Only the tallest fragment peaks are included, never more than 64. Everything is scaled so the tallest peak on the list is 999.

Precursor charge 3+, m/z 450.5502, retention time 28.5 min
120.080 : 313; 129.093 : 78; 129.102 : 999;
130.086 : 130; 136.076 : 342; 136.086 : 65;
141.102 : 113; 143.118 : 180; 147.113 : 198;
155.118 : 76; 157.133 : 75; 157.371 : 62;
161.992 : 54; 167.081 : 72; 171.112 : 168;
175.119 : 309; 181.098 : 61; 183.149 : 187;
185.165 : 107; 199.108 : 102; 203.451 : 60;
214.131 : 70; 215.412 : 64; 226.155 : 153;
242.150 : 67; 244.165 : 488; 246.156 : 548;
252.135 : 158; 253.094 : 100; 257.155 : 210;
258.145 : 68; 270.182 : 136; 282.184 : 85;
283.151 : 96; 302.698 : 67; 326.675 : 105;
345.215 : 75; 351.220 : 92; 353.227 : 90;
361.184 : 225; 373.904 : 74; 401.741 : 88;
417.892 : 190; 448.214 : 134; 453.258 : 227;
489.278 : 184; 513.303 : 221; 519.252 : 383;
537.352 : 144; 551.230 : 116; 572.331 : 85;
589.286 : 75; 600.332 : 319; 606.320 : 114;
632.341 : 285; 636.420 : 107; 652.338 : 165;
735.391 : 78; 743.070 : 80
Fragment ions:
246.156 y2
136.076 imm. Y
600.332 b6-H3PO4
120.080 imm. F
175.119 y1
453.258 b5-H3PO4
361.184 y3
417.892 prec-H3PO4^3
489.278 y4
652.338 y5
551.230 b5
326.675 y5^2
283.151 b3-H3PO4
214.131 b2
181.098 y3^2
Peptide: RGS[+79.9663]LGFYKDAR - confident, 99%
Calculated monoisotopic mass: 1348.6289 Da
Bond coverage: 7 of 10
Protein match: Spectrin beta chain (Sptbn2, Q68FG2)
Protein positions: 2252-2262
Taxon: Mus musculus
Neutral mass: 1348.629 Da
Order taken from the database: R1-G2, S3-G5

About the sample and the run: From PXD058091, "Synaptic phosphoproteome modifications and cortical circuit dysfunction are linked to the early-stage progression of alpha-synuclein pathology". The sample originates from Mus musculus. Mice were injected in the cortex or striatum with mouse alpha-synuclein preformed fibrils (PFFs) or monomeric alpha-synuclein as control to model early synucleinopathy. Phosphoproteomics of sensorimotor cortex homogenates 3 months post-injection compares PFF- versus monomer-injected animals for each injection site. Recorded for this sample: strain: C57; material: sensorimotor cortex homogenate; treatment: alpha-synuclein preformed fibrils; time: 3 months post-injection; extract: phosphopeptide enrichment (PolyMAC). The protease here was trypsin. MS2 spectra: HCD, acquired on Orbitrap Fusion Lumos.